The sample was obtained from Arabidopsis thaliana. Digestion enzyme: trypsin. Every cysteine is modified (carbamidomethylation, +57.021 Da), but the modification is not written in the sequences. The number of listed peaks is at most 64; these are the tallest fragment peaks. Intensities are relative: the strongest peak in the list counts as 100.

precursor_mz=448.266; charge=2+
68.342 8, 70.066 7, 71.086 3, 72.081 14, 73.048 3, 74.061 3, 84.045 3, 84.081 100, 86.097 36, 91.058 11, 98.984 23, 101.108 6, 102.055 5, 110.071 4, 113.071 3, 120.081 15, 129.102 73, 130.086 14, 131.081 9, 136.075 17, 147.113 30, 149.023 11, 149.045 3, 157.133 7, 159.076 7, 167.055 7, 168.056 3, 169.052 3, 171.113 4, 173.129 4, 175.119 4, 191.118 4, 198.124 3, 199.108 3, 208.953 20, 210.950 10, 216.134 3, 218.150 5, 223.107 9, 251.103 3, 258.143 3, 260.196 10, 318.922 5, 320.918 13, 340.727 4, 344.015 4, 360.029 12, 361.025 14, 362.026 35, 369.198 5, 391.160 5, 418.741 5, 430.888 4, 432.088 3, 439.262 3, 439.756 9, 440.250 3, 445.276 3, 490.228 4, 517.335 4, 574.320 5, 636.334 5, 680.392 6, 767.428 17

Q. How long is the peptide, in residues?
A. 8 residues.

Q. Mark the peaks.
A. y1 147.11; y2 260.20; y5 517.34; y6 680.39; y7 767.43; b2 216.13; b6 636.33; y1-H2O 129.10; y1-NH3 130.09; b2-H2O 198.12; b2-NH3 199.11; a1 101.11; prec-H2O^2 439.26; prec-NH3^2 439.76; internal ASV 258.14; Imm-V 72.08; Imm-K-NH3 84.08; Imm-L/I 86.10; Imm-Y 136.08

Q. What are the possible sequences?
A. KSYASVLK
Reliability: 0.99
Close rivals: nothing close

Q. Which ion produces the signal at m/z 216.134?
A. Peak m/z 216.134 -> b2: the first 2 residues (KS), charge 1+.

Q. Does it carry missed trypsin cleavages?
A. 1 found, after K1.